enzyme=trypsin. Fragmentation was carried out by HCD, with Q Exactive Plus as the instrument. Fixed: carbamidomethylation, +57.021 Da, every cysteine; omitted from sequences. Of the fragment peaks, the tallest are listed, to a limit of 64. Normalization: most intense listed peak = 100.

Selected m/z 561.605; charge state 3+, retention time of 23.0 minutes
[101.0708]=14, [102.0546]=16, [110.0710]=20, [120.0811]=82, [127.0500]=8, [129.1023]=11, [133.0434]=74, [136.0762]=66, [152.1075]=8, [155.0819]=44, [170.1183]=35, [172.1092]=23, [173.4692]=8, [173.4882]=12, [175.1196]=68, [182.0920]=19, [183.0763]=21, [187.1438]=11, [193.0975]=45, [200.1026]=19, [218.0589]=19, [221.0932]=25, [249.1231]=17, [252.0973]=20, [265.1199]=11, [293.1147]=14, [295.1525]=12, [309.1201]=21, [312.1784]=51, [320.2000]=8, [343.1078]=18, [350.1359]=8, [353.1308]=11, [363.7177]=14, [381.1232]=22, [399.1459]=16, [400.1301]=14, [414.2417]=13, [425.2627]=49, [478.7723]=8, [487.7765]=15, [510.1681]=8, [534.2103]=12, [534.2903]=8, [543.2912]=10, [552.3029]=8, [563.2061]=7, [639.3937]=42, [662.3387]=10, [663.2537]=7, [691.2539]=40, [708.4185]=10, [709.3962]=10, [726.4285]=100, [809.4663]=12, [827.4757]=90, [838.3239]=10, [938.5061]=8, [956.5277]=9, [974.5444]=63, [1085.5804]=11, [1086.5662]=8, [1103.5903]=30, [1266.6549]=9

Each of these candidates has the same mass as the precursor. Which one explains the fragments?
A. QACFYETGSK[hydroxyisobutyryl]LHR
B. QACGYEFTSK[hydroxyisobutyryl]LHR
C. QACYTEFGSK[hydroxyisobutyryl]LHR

B.

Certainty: probable
Peak assignments: 101.0708 a1, 102.0546 imm. E, 110.0710 imm. H, 120.0811 imm. F, 133.0434 imm. C(cam), 136.0762 imm. Y, 172.1092 a2, 175.1196 y1, 182.0920 b2-H2O, 183.0763 b2-NH3, 193.0975 internal-GY-CO, 200.1026 b2, 218.0589 internal-CG, 221.0932 internal-GY, 249.1231 internal-FT, 265.1199 internal-YE-CO, 293.1147 internal-YE, 295.1525 y2-NH3, 312.1784 y2, 320.2000 y4^2, 343.1078 b3-NH3, 350.1359 internal-GYE, 363.7177 y5^2, 381.1232 internal-CGY, 399.1459 b4-H2O, 400.1301 b4-NH3, 414.2417 y6^2, 425.2627 y3, 478.7723 y7-H2O^2, 487.7765 y7^2, 510.1681 internal-CGYE, 543.2912 y8-H2O^2, 552.3029 y8^2, 639.3937 y4, 662.3387 y10^2, 691.2539 b6-H2O, 708.4185 y5-H2O, 709.3962 y5-NH3, 726.4285 y5, 809.4663 y6-H2O, 827.4757 y6, 838.3239 b7-H2O, 956.5277 y7-H2O, 974.5444 y7, 1085.5804 y8-H2O, 1086.5662 y8-NH3, 1103.5903 y8, 1266.6549 y9